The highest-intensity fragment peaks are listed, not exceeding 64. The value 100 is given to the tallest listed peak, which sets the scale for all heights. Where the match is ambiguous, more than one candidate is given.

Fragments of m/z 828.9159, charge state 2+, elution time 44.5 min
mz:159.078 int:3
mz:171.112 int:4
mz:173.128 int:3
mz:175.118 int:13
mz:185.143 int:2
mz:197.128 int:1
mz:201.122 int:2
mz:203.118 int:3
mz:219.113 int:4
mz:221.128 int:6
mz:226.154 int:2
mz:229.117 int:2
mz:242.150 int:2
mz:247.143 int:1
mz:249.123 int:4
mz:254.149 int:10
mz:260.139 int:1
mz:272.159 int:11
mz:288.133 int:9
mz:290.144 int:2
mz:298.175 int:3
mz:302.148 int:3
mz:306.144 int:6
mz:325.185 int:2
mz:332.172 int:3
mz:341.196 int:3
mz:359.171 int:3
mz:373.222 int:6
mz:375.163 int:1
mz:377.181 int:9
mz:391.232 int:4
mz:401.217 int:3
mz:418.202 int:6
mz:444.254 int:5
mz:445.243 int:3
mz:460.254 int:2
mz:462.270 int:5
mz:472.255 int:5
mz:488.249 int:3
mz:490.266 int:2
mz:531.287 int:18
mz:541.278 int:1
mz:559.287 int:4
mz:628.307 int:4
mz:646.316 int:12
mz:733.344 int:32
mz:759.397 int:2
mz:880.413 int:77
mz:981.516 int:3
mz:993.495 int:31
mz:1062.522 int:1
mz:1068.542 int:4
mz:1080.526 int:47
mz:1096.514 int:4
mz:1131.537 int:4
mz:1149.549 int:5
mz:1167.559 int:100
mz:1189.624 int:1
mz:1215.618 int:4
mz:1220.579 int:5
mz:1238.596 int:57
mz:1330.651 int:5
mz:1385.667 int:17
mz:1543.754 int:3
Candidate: LGTFASSIFSDLQDR (99%)
Modifications: none
Mass error: +1.1 ppm
Share of listed intensity explained: 87%
Backbone bonds with an ion: 13 of 14
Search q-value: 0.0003
What each peak is: 1167.559: y10 | 880.413: y7 | 1238.596: y11 | 1080.526: y9 | 733.344: y6 | 993.495: y8 | 531.287: y4 | 1385.667: y12 | 175.118: y1 | 646.316: y5 | 272.159: b3 | 254.149: b3-18 | 288.133: GTF-18 internal | 377.181: GTFA internal | 306.144: GTF internal | 221.128: TF-28 internal | 418.202: y3 | 1220.579: y11-18 | 472.255: b5-18 | 1149.549: y10-18 | 462.270: a5 | 249.123: TF internal | 628.307: y5-18 | 559.287: b6-18 | 171.112: b2 | 219.113: FA internal | 401.217: b4-18 | 488.249: y8-18^2 | 173.128: SI-28 internal | 290.144: y2 | 759.397: b8-18 | 490.266: b5 | 201.122: SI internal | 242.150: LQ internal | 229.117: DL internal | 1062.522: y9-18

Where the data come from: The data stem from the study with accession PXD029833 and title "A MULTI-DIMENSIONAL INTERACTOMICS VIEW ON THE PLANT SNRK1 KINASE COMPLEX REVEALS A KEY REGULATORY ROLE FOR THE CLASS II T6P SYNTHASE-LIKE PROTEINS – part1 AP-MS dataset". The sample derives from Arabidopsis thaliana. The digesting enzyme was trypsin.